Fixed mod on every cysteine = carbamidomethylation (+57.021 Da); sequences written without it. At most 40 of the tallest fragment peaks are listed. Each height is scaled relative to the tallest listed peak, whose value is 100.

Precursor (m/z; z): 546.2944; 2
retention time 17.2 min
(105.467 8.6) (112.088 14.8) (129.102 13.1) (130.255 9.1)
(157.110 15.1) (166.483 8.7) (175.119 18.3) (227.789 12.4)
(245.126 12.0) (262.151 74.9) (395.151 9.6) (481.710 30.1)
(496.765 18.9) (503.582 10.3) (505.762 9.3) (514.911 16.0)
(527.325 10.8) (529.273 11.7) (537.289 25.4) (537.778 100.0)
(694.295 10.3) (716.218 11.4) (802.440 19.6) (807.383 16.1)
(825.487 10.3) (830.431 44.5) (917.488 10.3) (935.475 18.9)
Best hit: RKLESSESR (confidence 0.99)
PTMs: none; Formula: C43H78N16O17; Calculated monoisotopic mass: 1090.5731 Da; Precursor mass error: +1.1 ppm; Share of listed intensity explained: 64%; Source protein: Prelamin-A/C (Lmna, P48678); Residues: 419-427; Species: Mus musculus; Stretches of unproven order: S5-E7
Fragment matches:
  175.119 y1
  262.151 y2
  694.295 y6
  807.383 y7
  935.475 y8
  527.325 b4
  830.431 b7
  245.126 y2-NH3
  802.440 a7
  537.289 precursor-H2O++
  537.778 precursor-NH3++
  112.088 immonium R-NH3

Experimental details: Sample species: Mus musculus. Sample conditions: strain: PWK/PhJ; material: heart. The protease here was trypsin. For these measurements the instrument was Orbitrap Exploris 480 and fragmentation was done by HCD.